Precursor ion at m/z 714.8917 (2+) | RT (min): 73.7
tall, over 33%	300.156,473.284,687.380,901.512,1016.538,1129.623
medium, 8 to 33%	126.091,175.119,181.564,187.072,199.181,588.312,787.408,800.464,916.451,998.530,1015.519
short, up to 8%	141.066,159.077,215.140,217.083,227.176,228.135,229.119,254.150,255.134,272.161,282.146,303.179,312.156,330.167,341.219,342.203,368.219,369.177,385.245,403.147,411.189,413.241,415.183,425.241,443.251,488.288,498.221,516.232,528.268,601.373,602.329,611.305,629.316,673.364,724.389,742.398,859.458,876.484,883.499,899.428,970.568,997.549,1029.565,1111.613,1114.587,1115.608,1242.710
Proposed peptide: GEIIDTLVDGLQR (99%)
Mods: none
Molecular formula: C61H105N17O22
Monoisotopic mass: 1427.7620 Da
Precursor error: +4.8 ppm
Matched intensity: 80%
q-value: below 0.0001
Protein: Glutamine--fructose-6-phosphate aminotransferase [isomerizing] (GFA1, P14742)
Position in protein: 17-29
Precursor neutral mass: 1427.769 Da
Order not fixed by the main ion series: G1-E2, G10-L11
Labelled peaks: [(175.119, "y1"), (303.179, "y2"), (473.284, "y4"), (588.312, "y5"), (687.380, "y6"), (800.464, "y7"), (901.512, "y8"), (1016.538, "y9"), (1129.623, "y10"), (1242.710, "y11"), (187.072, "b2"), (300.156, "b3"), (413.241, "b4"), (528.268, "b5"), (629.316, "b6"), (742.398, "b7"), (883.499, "y8-H2O"), (998.530, "y9-H2O"), (1111.613, "y10-H2O"), (282.146, "b3-H2O"), (611.305, "b6-H2O"), (724.389, "b7-H2O"), (159.077, "a2"), (272.161, "a3"), (385.245, "a4"), (199.181, "int(II-CO)"), (215.140, "int(TL)"), (217.083, "int(DT)"), (227.176, "int(II)"), (229.119, "int(ID)"), (312.156, "int(IDT-H2O)"), (330.167, "int(IDT)"), (342.203, "int(IID)"), (443.251, "int(IIDT)")]

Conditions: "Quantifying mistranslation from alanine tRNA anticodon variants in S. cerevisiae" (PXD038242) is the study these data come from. Organism of origin: Saccharomyces cerevisiae. Digestion protease: trypsin. Instrument and fragmentation method: Orbitrap Eclipse, HCD.